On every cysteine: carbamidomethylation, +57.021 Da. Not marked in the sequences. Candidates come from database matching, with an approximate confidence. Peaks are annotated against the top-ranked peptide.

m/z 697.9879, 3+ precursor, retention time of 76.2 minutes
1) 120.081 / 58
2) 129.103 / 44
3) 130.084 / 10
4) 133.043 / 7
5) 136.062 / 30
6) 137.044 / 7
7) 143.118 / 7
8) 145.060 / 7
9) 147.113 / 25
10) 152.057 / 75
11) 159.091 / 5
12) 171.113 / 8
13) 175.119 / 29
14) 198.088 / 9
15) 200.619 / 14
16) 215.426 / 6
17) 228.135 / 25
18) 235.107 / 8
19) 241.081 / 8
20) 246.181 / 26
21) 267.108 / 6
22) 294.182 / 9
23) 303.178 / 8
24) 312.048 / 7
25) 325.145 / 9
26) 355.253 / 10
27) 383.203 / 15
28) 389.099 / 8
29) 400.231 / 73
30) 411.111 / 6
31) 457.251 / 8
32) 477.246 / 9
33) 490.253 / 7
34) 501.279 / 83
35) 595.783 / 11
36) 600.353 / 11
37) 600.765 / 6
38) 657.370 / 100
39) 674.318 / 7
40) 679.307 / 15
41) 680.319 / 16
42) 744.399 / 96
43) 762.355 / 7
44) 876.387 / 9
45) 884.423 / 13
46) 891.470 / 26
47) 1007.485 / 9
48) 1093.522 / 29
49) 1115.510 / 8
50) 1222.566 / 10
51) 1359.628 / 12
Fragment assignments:
ion	m/z
y1 +R	175.119
y2 +Q	303.178
y3 +P	400.231
y3^2	200.619
y4 +T	501.279
y6 +GV	657.370
y7 +S	744.399
y8 +F	891.470
y10 +SD	1093.522
y11 +E	1222.566
y12 +H	1359.628
y12^2	680.319
b3 +GGL	228.135
y3-NH3	383.203
GL-CO internal	143.118
SG internal	145.060
GL internal	171.113
FS internal	235.107
HE internal	267.108
PLHE internal	477.246
PLHESD internal	679.307
Imm-F	120.081
Proposed peptides:
1) GGLNT[Phospho]PLHESDFSGVTPQR (0.99)
Modifications: phosphorylation on T5 | Calculated monoisotopic mass: 2090.9422 Da | Share of listed intensity explained: 62% | Bond coverage: 11 of 18 | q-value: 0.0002 | Source protein: Cell division cycle 5-like protein (CDC5L, Q99459) | Taxon: Homo sapiens | Observed mass: 2090.942 Da | Order not shown by the fragments: G1-L3, N4-L7, S10-D11, G14-V15

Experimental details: Source organism: Homo sapiens. Conditions of this sample: strain: Nalm-6; material: leukaemia cells isolated from co-culture; health: acute lymphoblastic leukaemia; medium: RPMI 1640 with 10% FBS; extract: phosphopeptides (TiO2 enrichment). Protein cleavage by trypsin. Instrument = Q Exactive.